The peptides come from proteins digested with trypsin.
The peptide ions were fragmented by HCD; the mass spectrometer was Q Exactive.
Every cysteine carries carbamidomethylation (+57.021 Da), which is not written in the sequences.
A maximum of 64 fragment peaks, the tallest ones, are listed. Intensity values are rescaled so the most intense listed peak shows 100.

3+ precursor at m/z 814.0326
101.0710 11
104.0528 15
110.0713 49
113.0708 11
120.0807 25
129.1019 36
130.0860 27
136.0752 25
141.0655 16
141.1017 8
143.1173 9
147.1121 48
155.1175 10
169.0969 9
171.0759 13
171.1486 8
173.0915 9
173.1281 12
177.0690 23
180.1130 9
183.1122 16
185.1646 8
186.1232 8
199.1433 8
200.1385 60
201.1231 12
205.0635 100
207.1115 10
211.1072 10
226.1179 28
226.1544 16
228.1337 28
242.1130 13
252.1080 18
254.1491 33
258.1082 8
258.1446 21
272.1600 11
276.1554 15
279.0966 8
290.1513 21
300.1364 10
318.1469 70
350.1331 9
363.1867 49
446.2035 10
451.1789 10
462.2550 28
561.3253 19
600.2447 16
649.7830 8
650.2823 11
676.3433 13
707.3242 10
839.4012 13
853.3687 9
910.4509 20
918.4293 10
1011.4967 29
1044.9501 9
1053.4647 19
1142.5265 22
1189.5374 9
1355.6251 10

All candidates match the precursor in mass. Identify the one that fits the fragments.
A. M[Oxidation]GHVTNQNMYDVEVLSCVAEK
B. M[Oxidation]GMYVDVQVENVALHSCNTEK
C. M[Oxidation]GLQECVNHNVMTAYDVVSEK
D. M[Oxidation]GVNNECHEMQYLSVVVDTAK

The answer is C, M[Oxidation]GLQECVNHNVMTAYDVVSEK.

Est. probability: 99%
Assignments: y1 at 147.1121, y2 at 276.1554, y3 at 363.1867, y4 at 462.2550, y5 at 561.3253, y6 at 676.3433, y7 at 839.4012, y8 at 910.4509, y9 at 1011.4967, y10 at 1142.5265, y12 at 1355.6251, b2 at 205.0635, b3 at 318.1469, b4 at 446.2035, b10²⁺ at 600.2447, b11²⁺ at 649.7830, y1-H2O at 129.1019, y1-NH3 at 130.0860, y2-H2O at 258.1446, y3-H2O²⁺ at 173.0915, y5-H2O²⁺ at 272.1600, y18-NH3²⁺ at 1053.4647, b2-CH4SO at 141.0655, b3-CH4SO at 254.1491, b3-H2O at 300.1364, a2 at 177.0690, a3 at 290.1513, int VV-CO at 171.1486, int VV at 199.1433, int NH at 252.1080, int QE at 258.1082, int YD at 279.0966, int AYD at 350.1331, int TAYD at 451.1789, imm(Q) at 101.0710, imm(M) at 104.0528, imm(H) at 110.0713, imm(Y) at 136.0752, b11²⁺+i at 650.2823